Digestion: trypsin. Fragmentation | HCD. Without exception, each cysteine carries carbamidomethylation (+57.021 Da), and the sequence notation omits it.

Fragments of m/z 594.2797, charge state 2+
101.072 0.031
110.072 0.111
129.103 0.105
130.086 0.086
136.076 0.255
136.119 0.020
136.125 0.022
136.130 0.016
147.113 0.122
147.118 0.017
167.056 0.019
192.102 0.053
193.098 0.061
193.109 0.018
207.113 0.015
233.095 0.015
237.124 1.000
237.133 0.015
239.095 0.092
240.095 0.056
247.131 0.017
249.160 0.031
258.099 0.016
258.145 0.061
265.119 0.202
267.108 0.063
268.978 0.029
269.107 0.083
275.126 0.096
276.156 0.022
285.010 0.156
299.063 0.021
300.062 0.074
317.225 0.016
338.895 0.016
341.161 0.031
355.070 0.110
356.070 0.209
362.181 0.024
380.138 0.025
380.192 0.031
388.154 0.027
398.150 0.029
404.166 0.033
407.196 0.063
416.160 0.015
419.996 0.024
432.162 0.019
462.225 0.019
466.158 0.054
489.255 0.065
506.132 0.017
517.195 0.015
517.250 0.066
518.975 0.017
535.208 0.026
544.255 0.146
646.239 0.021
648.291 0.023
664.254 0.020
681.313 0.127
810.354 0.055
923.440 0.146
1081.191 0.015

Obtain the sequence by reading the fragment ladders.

With m/z 594.2797 and charge 2+, the precursor has a neutral mass of 1186.545 Da.

Starting from water plus a proton (19.018), the y series reads from the C-terminus:
y1 147.113: +128.095 = K
y2 276.156: +129.043 = E
y3 407.196: +131.040 = M
y4 544.255: +137.059 = H
y5 681.313: +137.058 = H
y6 810.354: +129.041 = E
y7 923.440: +113.086 = L/I
Subtracting the last y ion from MH+: 264.11 = a gap consistent with T + Y

Together the steps give [gap 264.11]LEHHMEK, with each open stretch written as its mass. Any L could be I.

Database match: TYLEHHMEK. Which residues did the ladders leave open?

264.11: TY, 264.111 by calculation
The whole peptide comes to 1186.544 Da, against 1186.545 measured.

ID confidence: 99%
Identified fragments: 147.11 y1, 276.16 y2, 407.20 y3, 544.26 y4, 681.31 y5, 341.16 y5²⁺, 810.35 y6, 923.44 y7, 462.23 y7²⁺, 265.12 b2, 129.10 y1-H2O, 130.09 y1-NH3, 258.15 y2-H2O, 237.12 a2, 247.13 internal HH-CO, 267.11 internal EH, 269.11 internal HM, 275.13 internal HH, 362.18 internal LEH-H2O, 380.14 internal HME-H2O, 380.19 internal LEH, 398.15 internal HME, 404.17 internal EHH, 517.25 internal LEHH, 535.21 internal EHHM, 110.07 H immonium, 136.08 Y immonium